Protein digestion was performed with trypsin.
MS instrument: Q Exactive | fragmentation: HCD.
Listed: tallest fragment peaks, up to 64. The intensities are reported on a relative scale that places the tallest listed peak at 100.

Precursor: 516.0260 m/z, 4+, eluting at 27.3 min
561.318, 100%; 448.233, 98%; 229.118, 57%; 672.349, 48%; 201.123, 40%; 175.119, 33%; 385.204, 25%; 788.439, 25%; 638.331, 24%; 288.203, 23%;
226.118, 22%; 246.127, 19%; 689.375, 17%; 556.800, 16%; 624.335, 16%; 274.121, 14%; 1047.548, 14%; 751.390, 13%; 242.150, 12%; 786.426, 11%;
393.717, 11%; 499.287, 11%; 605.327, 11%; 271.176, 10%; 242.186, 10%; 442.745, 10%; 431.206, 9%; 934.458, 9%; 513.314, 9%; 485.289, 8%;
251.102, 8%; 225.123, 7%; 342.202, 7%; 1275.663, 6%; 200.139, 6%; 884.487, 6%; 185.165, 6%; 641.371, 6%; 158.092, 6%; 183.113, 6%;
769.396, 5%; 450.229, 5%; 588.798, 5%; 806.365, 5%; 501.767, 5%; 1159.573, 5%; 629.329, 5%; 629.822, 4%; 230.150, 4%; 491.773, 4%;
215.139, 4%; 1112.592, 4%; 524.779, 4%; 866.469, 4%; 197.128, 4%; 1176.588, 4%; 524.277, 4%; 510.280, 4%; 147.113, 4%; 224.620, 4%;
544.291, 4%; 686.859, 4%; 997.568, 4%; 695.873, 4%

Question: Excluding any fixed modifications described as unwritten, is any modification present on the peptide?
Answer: Yes, carbamidomethylation on C15.

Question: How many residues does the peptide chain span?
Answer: It contains 17 residues.

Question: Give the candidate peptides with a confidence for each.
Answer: VELKGDKNIDYPQLC[Carbamidomethyl]IR [confident]

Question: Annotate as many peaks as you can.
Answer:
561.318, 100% y4; 448.233, 98% y3; 229.118, 57% b2; 672.349, 48% y5-17; 201.123, 40% a2; 175.119, 33% y1; 385.204, 25% y6-17^2+; 788.439, 25% ?; 638.331, 24% b11^2+; 288.203, 23% y2;
226.118, 22% internal-PQ; 246.127, 19% internal-LC[Carbamidomethyl]-28; 689.375, 17% y5; 556.800, 16% b10^2+; 624.335, 16% b6-18; 274.121, 14% internal-LC[Carbamidomethyl]; 1047.548, 14% ?; 751.390, 13% ?; 242.150, 12% internal-QL; 786.426, 11% y6;
393.717, 11% y6^2+; 499.287, 11% b9^2+; 605.327, 11% ?; 271.176, 10% y2-17; 242.186, 10% internal-LK; 442.745, 10% b8^2+; 431.206, 9% y3-17; 934.458, 9% ?; 513.314, 9% ?; 485.289, 8% ?;
251.102, 8% ?; 225.123, 7% ?; 342.202, 7% b3; 1275.663, 6% b11; 200.139, 6% ?; 884.487, 6% b8; 185.165, 6% ?; 641.371, 6% ?; 158.092, 6% y1-17; 183.113, 6% ?;
769.396, 5% y6-17; 450.229, 5% ?; 588.798, 5% ?; 806.365, 5% ?; 501.767, 5% ?; 1159.573, 5% ?; 629.329, 5% b11-18^2+; 629.822, 4% b11-17^2+; 230.150, 4% ?; 491.773, 4% ?;
215.139, 4% ?; 1112.592, 4% b10; 524.779, 4% ?; 866.469, 4% b8-18; 197.128, 4% ?; 1176.588, 4% ?; 524.277, 4% ?; 510.280, 4% ?; 147.113, 4% ?; 224.620, 4% y3^2+;
544.291, 4% y4-17; 686.859, 4% b12^2+; 997.568, 4% b9; 695.873, 4% ?